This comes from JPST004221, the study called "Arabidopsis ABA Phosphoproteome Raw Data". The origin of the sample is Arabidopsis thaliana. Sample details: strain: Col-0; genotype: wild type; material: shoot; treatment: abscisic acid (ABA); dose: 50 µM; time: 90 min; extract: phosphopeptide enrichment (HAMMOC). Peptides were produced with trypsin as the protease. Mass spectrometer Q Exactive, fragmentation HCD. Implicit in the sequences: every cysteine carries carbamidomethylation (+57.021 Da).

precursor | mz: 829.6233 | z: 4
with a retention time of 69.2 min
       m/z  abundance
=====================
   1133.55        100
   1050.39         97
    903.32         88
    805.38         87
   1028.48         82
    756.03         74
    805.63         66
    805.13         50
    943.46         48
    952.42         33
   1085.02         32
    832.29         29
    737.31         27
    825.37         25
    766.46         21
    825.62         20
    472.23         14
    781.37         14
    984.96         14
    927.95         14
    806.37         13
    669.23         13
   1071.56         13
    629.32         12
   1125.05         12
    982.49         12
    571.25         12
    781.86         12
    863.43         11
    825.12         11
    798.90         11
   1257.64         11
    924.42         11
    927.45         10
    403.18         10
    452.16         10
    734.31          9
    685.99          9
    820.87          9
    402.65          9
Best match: RS(+79.97)ESEYAFPISDEQTTHWKPQQQASER, probability 50%; RSES(+79.97)EYAFPISDEQTTHWKPQQQASER, probability 40%
The doubt is over which residue is modified.
Peak assignments for the leading candidate: 403.18 = b7-H3PO4²⁺, 452.16 = b7²⁺, 472.23 = y8²⁺, 571.25 = b5-H3PO4, 629.32 = y10²⁺, 669.23 = b5, 685.99 = y17³⁺, 734.31 = b6-H3PO4, 756.03 = y19³⁺, 798.90 = y13²⁺, 805.13 = parent-H3PO4⁴⁺, 805.38 = parent-H3PO4⁴⁺+i, 805.63 = parent-H3PO4⁴⁺+2i, 825.12 = parent-H2O⁴⁺, 825.37 = parent-NH3⁴⁺, 825.62 = parent-NH3⁴⁺+i, 832.29 = b6, 903.32 = b7, 927.45 = y15²⁺, 927.95 = y15²⁺+i, 943.46 = y8, 952.42 = b8-H3PO4, 984.96 = y16²⁺, 1028.48 = y17²⁺, 1050.39 = b8, 1071.56 = y9, 1085.02 = y18²⁺, 1133.55 = y19²⁺, 1257.64 = y10